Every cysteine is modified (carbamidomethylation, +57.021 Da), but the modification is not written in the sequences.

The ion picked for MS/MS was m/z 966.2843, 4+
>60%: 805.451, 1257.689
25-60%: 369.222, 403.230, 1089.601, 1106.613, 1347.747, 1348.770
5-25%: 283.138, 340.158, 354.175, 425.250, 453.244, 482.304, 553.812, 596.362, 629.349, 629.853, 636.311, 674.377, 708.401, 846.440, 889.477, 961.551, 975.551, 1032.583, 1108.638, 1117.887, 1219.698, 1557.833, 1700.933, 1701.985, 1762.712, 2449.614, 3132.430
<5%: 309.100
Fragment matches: y3 +PPR = 369.222, y4 +L = 482.304, y6 +PE = 708.401, y7 +P = 805.451, y7²⁺ = 403.230, y9 +GL = 975.551, y10 +G = 1032.583, y11 +G = 1089.601, y13 +PA = 1257.689, y13²⁺ = 629.349, b12 = 1106.613, b12²⁺ = 553.812, b13 +L = 1219.698, b14 +Q = 1347.747, b14²⁺ = 674.377, b18 = 1700.933, int(QPG) = 283.138, int(PAGGG) = 340.158, int(QPGA) = 354.175, int(PAGGGL) = 453.244, y13²⁺ M+1 = 629.853
Top candidate: KPGILGDSPLGALQPGAQPANPLLGELPAGGGLPPELPPR
Certainty: 0.90
Cleavages seen: 12 of 39; Species: Homo sapiens; Measured neutral mass: 3861.108 Da; Order not shown by the fragments: K1-A12, P15-Q18, P19-L27, P28-A29, G32-L33, P35-E36, P38-R40

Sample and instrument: Source organism: Homo sapiens. The sample: strain: K562; treatment: none (nuclear proteome); extract: nuclear extract, FASP digest; method: label-free, SAX fractionation; fraction: SAX pH 4. Protease: trypsin. Precursor fragmentation: HCD.